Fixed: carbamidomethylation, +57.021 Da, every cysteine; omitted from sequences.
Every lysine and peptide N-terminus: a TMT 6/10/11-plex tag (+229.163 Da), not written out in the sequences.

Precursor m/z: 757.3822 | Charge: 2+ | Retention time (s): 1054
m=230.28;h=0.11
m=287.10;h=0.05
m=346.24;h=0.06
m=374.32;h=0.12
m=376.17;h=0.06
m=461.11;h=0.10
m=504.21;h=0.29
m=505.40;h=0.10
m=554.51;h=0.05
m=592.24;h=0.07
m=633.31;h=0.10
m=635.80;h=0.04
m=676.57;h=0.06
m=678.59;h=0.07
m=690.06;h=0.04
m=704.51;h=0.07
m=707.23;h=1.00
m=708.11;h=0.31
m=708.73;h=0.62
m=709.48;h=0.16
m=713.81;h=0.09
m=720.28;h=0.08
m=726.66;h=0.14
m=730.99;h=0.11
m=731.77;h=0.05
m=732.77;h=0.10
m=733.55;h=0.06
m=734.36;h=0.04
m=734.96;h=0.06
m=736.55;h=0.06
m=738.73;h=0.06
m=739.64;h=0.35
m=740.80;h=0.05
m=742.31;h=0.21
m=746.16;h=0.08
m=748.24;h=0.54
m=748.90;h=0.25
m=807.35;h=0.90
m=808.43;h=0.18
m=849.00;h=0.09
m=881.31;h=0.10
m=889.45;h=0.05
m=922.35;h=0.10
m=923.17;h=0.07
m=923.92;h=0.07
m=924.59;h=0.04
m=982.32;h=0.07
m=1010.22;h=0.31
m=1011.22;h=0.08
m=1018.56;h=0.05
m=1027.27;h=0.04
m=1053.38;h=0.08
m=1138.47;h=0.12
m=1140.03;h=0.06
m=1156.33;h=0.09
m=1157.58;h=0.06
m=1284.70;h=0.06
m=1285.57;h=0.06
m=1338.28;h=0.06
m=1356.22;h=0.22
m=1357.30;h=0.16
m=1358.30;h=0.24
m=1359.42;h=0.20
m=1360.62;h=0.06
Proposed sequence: GSSMDSSEQK, probability 0.99
PTMs: only the fixed ones | Molecular formula: C55[13C]8H106N14[15N]2O24S | Calculated mass: 1512.7496 Da | Error: +0.2 ppm | Explained intensity: 52% | Source protein: Rho GTPase-activating protein 12 (Arhgap12, Q8C0D4) | Organism: Mus musculus
Annotation:
mz,ion
287.10,b(1)
346.24,a(2)
374.32,b(2)
376.17,y(1)
461.11,b(3)
504.21,y(2)
505.40,y(2) iso1
592.24,b(4)
633.31,y(3)
707.23,b(5)
708.11,b(5) iso1
720.28,y(4)
748.24,parent-H2O^2
807.35,y(5)
808.43,y(5) iso1
881.31,b(7)
922.35,y(6)
923.17,y(6) iso1
982.32,a(8)
1010.22,b(8)
1011.22,b(8) iso1
1053.38,y(7)
1138.47,b(9)

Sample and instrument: The study covers Homo sapiens and Mus musculus. Conditions of this sample: material: hippocampus; tmt channels: Ubqln2 knockout and wild type littermates mixed; method: TMT10-plex SPS-MS3, Orbitrap Fusion; fraction: 9. Digestion protease: trypsin. MS/MS fragmentation: CID. Expect fragment mass errors of up to 0.5 m/z.